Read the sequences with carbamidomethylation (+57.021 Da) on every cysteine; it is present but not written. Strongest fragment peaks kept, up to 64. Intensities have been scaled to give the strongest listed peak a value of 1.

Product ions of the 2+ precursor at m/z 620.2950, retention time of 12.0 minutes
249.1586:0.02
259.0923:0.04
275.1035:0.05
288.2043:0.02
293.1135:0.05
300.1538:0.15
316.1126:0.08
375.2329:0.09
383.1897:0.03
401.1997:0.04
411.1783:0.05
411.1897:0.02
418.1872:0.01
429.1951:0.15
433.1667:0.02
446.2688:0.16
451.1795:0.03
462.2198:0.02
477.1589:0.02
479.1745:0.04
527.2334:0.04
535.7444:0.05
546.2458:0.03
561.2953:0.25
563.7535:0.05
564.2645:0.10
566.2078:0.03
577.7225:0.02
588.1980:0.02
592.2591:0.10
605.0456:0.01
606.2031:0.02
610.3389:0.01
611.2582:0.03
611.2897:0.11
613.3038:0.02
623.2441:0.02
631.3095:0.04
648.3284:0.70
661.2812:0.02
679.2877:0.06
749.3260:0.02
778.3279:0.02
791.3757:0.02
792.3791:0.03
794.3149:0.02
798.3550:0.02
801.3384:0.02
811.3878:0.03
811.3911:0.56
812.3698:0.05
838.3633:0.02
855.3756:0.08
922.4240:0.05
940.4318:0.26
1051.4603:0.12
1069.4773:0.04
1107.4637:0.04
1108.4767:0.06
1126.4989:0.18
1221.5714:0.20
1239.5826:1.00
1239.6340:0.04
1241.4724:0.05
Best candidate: LGEEYSDASLR
Estimated probability: 0.99
Not ruled out: none
Molecular formula: C52H82N14O21; Precursor mass error: -2.0 ppm; Cleavages seen: 9 of 10; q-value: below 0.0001; Protein: Uncharacterized protein (Amuc_1993, B2UP33); Protein positions: 36-46; Observed mass: 1238.575 Da; Order not fixed by the main ion series: L10-R11
Fragment annotation:
* 288.2043 = y2
* 375.2329 = y3
* 446.2688 = y4
* 561.2953 = y5
* 648.3284 = y6
* 811.3911 = y7
* 940.4318 = y8
* 1069.4773 = y9
* 1126.4989 = y10
* 563.7535 = y10++
* 300.1538 = b3
* 429.1951 = b4
* 592.2591 = b5
* 679.2877 = b6
* 794.3149 = b7
* 922.4240 = y8-H2O
* 1051.4603 = y9-H2O
* 1108.4767 = y10-H2O
* 411.1897 = b4-H2O
* 661.2812 = b6-H2O
* 401.1997 = a4
* 564.2645 = a5
* 611.2897 = parent-H2O++
* 1239.5826 = parent
* 259.0923 = int(EE)
* 275.1035 = int(EY-H2O)
* 293.1135 = int(EY)
* 316.1126 = int(GEE)
* 479.1745 = int(GEEY)

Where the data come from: Sample species: Akkermansia muciniphila ATCC BAA-835. The sample: strain: ATCC BAA-835; treatment: monoculture; medium: BHI base medium; material: cell pellet; time: 24 h. enzyme=trypsin. MS instrument: timsTOF Pro.